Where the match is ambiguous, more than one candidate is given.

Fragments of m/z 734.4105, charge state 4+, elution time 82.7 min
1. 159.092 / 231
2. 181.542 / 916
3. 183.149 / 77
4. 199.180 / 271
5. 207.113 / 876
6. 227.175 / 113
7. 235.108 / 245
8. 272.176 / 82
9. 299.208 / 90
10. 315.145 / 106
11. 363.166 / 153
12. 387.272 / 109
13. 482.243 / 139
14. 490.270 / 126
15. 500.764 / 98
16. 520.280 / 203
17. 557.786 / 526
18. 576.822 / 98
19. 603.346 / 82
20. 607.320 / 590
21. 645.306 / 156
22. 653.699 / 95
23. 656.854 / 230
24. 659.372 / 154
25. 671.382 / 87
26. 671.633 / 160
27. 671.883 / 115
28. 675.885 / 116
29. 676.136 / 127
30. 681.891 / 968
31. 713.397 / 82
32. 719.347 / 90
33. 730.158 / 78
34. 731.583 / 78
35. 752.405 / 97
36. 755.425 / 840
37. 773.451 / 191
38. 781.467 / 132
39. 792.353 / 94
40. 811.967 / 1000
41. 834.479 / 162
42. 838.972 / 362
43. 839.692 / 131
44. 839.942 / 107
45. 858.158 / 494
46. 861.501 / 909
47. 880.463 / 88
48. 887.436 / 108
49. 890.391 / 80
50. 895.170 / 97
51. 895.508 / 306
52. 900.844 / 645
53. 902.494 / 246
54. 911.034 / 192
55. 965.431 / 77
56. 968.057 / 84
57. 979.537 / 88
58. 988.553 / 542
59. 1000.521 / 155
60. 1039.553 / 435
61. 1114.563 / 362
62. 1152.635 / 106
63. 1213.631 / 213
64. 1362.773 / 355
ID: SFQAERPALNVVIFPLLHEGLTDVIR, probability 0.99
Chemical formula: C135H216N36O37 | Theoretical neutral mass: 2933.6127 Da | Intensity explained: 71% | Backbone bonds with an ion: 17 of 25 | Protein: F-box/LRR-repeat protein 18 (FBXL18, Q96ME1) | Position in protein: 667-692 | Protein's organism: Homo sapiens | Precursor neutral mass: 2933.613 Da | Residues the ladder does not order: S1-F2, E5-R6, P7-A8, P15-L16, G20-L21, T22-D23, V24-R26
Fragment ions:
1. 159.092 / 231 (none)
2. 181.542 / 916 (none)
3. 183.149 / 77 (none)
4. 199.180 / 271 (int(LL-CO))
5. 207.113 / 876 (a2)
6. 227.175 / 113 (int(LL))
7. 235.108 / 245 (b2)
8. 272.176 / 82 (none)
9. 299.208 / 90 (none)
10. 315.145 / 106 (none)
11. 363.166 / 153 (b3)
12. 387.272 / 109 (y3)
13. 482.243 / 139 (none)
14. 490.270 / 126 (none)
15. 500.764 / 98 (b9++)
16. 520.280 / 203 (y9++)
17. 557.786 / 526 (b10++)
18. 576.822 / 98 (y10++)
19. 603.346 / 82 (y5)
20. 607.320 / 590 (b11++)
21. 645.306 / 156 (none)
22. 653.699 / 95 (none)
23. 656.854 / 230 (b12++)
24. 659.372 / 154 (none)
25. 671.382 / 87 (none)
26. 671.633 / 160 (none)
27. 671.883 / 115 (none)
28. 675.885 / 116 (y24++++)
29. 676.136 / 127 (y24++++ isotope)
30. 681.891 / 968 (y12++)
31. 713.397 / 82 (b13++)
32. 719.347 / 90 (b6)
33. 730.158 / 78 (precursor-NH3++++)
34. 731.583 / 78 (none)
35. 752.405 / 97 (none)
36. 755.425 / 840 (y13++)
37. 773.451 / 191 (y7)
38. 781.467 / 132 (none)
39. 792.353 / 94 (none)
40. 811.967 / 1000 (y14++)
41. 834.479 / 162 (y22+++)
42. 838.972 / 362 (none)
43. 839.692 / 131 (none)
44. 839.942 / 107 (none)
45. 858.158 / 494 (y23+++)
46. 861.501 / 909 (y15++)
47. 880.463 / 88 (none)
48. 887.436 / 108 (b8)
49. 890.391 / 80 (none)
50. 895.170 / 97 (none)
51. 895.508 / 306 (none)
52. 900.844 / 645 (y24+++)
53. 902.494 / 246 (y8)
54. 911.034 / 192 (y16++)
55. 965.431 / 77 (none)
56. 968.057 / 84 (y17++)
57. 979.537 / 88 (none)
58. 988.553 / 542 (none)
59. 1000.521 / 155 (b9)
60. 1039.553 / 435 (y9)
61. 1114.563 / 362 (b10)
62. 1152.635 / 106 (y10)
63. 1213.631 / 213 (b11)
64. 1362.773 / 355 (y12)

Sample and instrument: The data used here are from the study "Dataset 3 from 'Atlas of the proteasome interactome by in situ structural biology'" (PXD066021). Sample: Homo sapiens. Sample details: strain: HCT116; material: cells; genotype: RPN11 biotin-TEV tagged knock-in; treatment: in situ SDA UV crosslinking. The digestion used trypsin. The instrument was Orbitrap Eclipse.